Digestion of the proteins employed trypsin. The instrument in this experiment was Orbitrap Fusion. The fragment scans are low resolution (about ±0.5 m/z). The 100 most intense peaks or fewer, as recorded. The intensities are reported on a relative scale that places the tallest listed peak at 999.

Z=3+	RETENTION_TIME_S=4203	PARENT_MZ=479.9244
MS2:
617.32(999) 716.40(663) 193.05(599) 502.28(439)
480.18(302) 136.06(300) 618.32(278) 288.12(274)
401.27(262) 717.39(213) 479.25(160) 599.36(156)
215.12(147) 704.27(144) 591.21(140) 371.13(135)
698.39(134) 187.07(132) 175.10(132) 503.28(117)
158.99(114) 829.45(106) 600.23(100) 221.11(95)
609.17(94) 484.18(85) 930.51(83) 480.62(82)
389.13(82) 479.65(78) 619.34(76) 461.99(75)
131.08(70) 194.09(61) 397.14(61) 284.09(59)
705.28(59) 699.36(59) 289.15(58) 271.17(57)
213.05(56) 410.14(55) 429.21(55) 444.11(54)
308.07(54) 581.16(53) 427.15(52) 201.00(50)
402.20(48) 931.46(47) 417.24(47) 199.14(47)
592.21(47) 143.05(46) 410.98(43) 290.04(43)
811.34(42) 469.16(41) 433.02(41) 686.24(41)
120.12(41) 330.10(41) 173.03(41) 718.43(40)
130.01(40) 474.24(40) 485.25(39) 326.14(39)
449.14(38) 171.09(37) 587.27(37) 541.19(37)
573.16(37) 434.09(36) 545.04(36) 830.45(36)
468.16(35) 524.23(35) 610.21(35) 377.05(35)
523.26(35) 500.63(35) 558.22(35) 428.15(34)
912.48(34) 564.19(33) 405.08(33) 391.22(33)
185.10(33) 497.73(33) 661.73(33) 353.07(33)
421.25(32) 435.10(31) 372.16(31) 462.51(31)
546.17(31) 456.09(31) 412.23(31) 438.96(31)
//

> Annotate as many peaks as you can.
y_5 = 617.32 | y_6 = 716.40 | a_2 = 193.05 | y_4 = 502.28 | imm. Y = 136.06 | y_5 isotope = 618.32 | y_2 = 288.12 | y_3 = 401.27 | y_6 isotope = 717.39 | y_5-H2O = 599.36 | b_7-H2O = 704.27 | b_6-H2O = 591.21 | y_6-H2O = 698.39 | y_1 = 175.10 | y_4 isotope = 503.28 | y_7 = 829.45 | b_2 = 221.11 | b_6 = 609.17 | y_8 = 930.51 | b_7-H2O isotope = 705.28 | b_3 = 308.07 | y_8 isotope = 931.46 | b_6-H2O isotope = 592.21 | y_7 isotope = 830.45 | b_6 isotope = 610.21

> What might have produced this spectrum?
GYSAETIVDTILR
Assignment confidence: 0.99

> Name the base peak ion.
The peak at m/z 617.32 is y_5: the last 5 residues (DTILR), charge 1+.

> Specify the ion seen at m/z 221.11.
The m/z 221.11 peak is b_2, meaning the first 2 residues (GY), charge 1+.